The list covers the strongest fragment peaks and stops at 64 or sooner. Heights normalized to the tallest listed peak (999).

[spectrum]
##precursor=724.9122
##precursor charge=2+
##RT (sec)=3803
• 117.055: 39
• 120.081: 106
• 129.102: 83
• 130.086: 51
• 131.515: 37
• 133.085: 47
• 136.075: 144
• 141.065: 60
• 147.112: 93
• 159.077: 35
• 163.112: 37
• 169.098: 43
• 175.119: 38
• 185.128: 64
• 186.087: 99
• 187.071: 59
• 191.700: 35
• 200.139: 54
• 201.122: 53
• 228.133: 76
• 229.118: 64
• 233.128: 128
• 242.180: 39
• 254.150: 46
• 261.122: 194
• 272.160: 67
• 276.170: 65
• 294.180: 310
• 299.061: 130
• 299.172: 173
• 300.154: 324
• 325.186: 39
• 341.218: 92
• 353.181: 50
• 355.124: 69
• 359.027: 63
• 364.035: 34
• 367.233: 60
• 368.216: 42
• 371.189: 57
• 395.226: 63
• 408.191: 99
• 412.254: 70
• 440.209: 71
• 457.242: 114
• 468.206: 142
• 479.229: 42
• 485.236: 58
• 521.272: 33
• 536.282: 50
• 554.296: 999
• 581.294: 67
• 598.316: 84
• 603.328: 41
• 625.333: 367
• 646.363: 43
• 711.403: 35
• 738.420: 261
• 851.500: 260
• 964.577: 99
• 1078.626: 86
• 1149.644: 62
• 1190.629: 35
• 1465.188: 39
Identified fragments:
- F immonium, 120.08
- y1-H2O, 129.10
- y1-NH3, 130.09
- Y immonium, 136.08
- y1, 147.11
- a2, 159.08
- AP internal, 169.10
- IA internal, 185.13
- AN internal, 186.09
- b2, 187.07
- NL-CO internal, 200.14
- DI-CO internal, 201.12
- NL internal, 228.13
- DI internal, 229.12
- PY-CO internal, 233.13
- PY internal, 261.12
- a3, 272.16
- y2-H2O, 276.17
- y2, 294.18
- IAN internal, 299.17
- b3, 300.15
- NLL internal, 341.22
- b4-H2O, 353.18
- b4, 371.19
- PYF internal, 408.19
- IANL internal, 412.25
- y3, 457.24
- b5-NH3, 468.21
- APYF internal, 479.23
- b5, 485.24
- y4-H2O, 536.28
- y4, 554.30
- b6-NH3, 581.29
- b6, 598.32
- y5, 625.33
- b7, 711.40
- y6, 738.42
- y7, 851.50
- y8, 964.58
- y9, 1078.63
What it could be:
#1 ADIANLLLAPYFK	99%
PTMs: none | Chemical formula: C70H109N15O18 | Calculated monoisotopic mass: 1447.8075 Da | Share of listed intensity explained: 82% | Bonds covered: 11 of 12 | Measured neutral mass: 1447.810 Da

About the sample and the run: The proteins underwent trypsin digestion. Acquisition: HCD on Q Exactive.